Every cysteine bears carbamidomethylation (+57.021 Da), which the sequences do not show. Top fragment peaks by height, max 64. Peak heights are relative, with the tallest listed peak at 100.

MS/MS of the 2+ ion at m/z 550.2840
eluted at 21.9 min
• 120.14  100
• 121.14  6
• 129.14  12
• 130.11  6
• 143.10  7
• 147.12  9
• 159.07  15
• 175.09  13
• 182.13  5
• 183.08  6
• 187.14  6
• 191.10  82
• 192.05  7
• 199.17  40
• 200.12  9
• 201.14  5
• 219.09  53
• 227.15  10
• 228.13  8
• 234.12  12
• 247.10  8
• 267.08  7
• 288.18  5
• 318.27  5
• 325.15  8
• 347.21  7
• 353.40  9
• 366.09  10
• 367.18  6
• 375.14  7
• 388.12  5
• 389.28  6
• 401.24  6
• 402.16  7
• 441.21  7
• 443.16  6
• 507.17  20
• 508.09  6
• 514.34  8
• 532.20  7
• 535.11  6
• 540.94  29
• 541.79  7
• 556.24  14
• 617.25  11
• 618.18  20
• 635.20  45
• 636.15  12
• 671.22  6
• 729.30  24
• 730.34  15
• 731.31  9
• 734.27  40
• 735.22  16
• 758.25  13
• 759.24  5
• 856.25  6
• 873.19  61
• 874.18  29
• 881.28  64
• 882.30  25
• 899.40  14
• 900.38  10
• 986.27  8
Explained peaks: 120.14 -> imm. F | 147.12 -> y1 | 191.10 -> a2 | 219.09 -> b2 | 234.12 -> y2 | 318.27 -> y5²⁺ | 347.21 -> y3 | 366.09 -> b3 | 441.21 -> y7²⁺ | 507.17 -> y4 | 508.09 -> y4 M+1 | 617.25 -> y5-H2O | 618.18 -> y5-NH3 | 635.20 -> y5 | 636.15 -> y5 M+1 | 734.27 -> y6 | 881.28 -> y7 | 882.30 -> y7 M+1
Leading candidate: AFFVQCLSK
Est. probability: 99%
Elemental formula: C51H78N12O13S; Theoretical neutral mass: 1098.5532 Da; Precursor mass error: +0.2 ppm; Bonds covered: 7 of 8; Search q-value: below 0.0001; Order taken from the database: A1-F2

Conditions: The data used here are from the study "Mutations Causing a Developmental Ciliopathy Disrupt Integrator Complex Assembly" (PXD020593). Species in the dataset: Drosophila melanogaster and Homo sapiens. The sample: strain: S2. Protease used: trypsin. The experiment used Orbitrap Fusion as its mass spectrometer. Fragment masses are of low resolution, good to about 0.5 m/z.